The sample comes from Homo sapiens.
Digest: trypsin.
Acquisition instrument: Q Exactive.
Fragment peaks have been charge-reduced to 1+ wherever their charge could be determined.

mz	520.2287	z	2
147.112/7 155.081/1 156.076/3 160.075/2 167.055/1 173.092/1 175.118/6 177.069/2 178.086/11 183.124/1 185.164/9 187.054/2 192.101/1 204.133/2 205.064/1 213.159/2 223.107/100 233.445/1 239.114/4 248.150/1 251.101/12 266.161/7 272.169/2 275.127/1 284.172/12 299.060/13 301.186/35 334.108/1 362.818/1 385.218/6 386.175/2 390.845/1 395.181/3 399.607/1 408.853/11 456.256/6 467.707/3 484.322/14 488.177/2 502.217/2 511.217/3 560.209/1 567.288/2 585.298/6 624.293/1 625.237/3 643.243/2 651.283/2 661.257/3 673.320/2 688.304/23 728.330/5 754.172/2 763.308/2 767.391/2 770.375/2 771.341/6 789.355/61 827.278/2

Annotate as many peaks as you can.
147.112 [y1 +K], 284.172 [y2 +H], 385.218 [y3 +T], 456.256 [y4 +A], 585.298 [y5 +E], 688.304 [y6 +C], 789.355 [y7 +T], 395.181 [y7++], 251.101 [b2 +SY], 266.161 [y2-H2O], 567.288 [y5-H2O], 771.341 [y7-H2O], 386.175 [y7-H2O++], 467.707 [y8-H2O++], 223.107 [a2], 511.217 [prec-H2O++], 155.081 [internal AT-H2O], 173.092 [internal AT], 177.069 [internal TC-CO], 187.054 [internal TC-H2O], 205.064 [internal TC], 239.114 [internal TH], 334.108 [internal TCE]

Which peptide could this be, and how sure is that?
1) SYTCEATHK	99%

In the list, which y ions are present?
y1, y2, y3, y4, y5, y6 and y7.

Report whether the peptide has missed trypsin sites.
None.

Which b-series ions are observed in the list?
b2.

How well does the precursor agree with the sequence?
Error in ppm: -1.2 (calculated m/z 520.2293).